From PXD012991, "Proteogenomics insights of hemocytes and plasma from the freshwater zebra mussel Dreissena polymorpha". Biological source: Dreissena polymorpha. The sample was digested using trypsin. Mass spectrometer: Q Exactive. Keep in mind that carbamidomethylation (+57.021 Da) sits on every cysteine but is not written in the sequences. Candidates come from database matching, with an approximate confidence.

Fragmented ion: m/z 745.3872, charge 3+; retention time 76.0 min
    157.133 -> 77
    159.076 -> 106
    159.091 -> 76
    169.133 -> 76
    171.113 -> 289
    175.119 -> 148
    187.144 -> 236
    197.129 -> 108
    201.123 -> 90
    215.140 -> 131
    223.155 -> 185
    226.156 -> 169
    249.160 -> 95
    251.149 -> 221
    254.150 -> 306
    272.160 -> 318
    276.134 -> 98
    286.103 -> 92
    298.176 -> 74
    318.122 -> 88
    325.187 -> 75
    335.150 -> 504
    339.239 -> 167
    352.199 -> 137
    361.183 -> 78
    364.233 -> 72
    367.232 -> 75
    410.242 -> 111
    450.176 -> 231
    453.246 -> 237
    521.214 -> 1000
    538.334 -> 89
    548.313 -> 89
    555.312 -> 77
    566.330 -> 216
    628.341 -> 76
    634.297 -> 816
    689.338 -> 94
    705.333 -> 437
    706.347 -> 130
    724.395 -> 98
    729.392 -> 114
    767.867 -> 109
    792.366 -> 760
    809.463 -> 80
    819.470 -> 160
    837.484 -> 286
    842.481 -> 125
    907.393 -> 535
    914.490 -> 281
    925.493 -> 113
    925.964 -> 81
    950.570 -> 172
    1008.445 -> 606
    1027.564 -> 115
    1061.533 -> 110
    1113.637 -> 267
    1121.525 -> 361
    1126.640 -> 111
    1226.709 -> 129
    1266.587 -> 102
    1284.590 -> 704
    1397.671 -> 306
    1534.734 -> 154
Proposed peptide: LGTLTTLHIYLTDSALADRC
Match probability: 0.99
Elemental formula: C97H160N26O32S
Intensity explained: 76%
Bonds covered: 14 of 19
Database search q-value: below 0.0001
Source protein: Uncharacterized protein (DPMN_165469, A0A9D4EVD6)
Position in protein: 272-291
Protein's organism: Dreissena polymorpha
Order taken from the database: L1-G2, L4-L7, R19-C20
What each peak is: 521.214 [y4], 634.297 [y5], 792.366 [y7], 1284.590 [y11], 1008.445 [y9], 907.393 [y8], 335.150 [y2], 705.333 [y6], 1121.525 [y10], 272.160 [b3], 254.150 [b3-H2O], 1397.671 [y12], 171.113 [b2], 837.484 [b8], 1113.637 [b10], 453.246 [TTLH internal], 187.144 [TL-CO internal], 450.176 [y3], 251.149 [LH internal], 223.155 [LH-CO internal], 950.570 [b9], 819.470 [b8-H2O], 1534.734 [y13], 352.199 [TLH internal], 215.140 [TL internal], 1226.709 [b11], 410.242 [b8-H2O++], 767.867 [y13++], 197.129 [TL-H2O internal], 159.076 [GT internal], 1266.587 [y11-H2O], 548.313 [b10-H2O++], 318.122 [y2-NH3], 367.232 [b4-H2O], 364.233 [LHI internal]